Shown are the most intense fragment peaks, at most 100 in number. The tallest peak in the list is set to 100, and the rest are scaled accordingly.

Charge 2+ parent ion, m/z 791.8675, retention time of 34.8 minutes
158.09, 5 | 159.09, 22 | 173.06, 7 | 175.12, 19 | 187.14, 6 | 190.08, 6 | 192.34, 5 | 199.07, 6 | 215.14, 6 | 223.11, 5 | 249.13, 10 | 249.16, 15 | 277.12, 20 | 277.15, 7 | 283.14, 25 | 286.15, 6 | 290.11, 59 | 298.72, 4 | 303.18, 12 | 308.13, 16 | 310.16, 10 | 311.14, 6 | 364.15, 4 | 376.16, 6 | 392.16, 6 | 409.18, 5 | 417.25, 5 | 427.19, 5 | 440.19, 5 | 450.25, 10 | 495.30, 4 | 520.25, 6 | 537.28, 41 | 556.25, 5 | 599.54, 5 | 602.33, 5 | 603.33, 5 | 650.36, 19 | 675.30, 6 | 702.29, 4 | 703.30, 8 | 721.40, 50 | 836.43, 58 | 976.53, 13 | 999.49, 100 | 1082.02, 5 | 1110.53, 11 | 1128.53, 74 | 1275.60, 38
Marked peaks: 175.12 y1+ +R, 303.18 y3+ +GA, 450.25 y4+ +F, 537.28 y5+ +S, 650.36 y6+ +L, 721.40 y7+ +A, 836.43 y8+ +D, 999.49 y9+ +Y, 1128.53 y10+ +E, 1275.60 y11+ +F, 308.13 b3+ +GSY, 158.09 y1-NH3+, 286.15 y3-NH3+, 520.25 y5-NH3+, 1110.53 y10-H2O+, 290.11 b3-H2O+, 249.13 internal FE-CO, 277.12 internal FE, 283.14 internal YF-CO, 311.14 internal YF
What it could be:
* GSYFEYDALSFGAR, almost certain, 99%
Error: +6.6 ppm
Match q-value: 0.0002
Observed mass: 1581.720 Da
Specificity: one end was not made by the enzyme
Order not fixed by the main ion series: G1-Y3, G12-A13

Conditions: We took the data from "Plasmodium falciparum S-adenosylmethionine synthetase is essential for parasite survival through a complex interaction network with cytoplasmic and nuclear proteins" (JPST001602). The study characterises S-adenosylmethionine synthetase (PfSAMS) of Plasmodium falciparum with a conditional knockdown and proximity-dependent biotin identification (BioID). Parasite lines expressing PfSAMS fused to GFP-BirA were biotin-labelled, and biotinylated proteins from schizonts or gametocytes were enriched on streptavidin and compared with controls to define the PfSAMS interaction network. The sample: organism: Plasmodium falciparum; strain: NF54; extract: streptavidin pull-down of biotinylated proteins; method: nanoLC-MS/MS Orbitrap Exploris 480 DDA positive mode. Proteins were cut into peptides with trypsin. Fragmentation by HCD.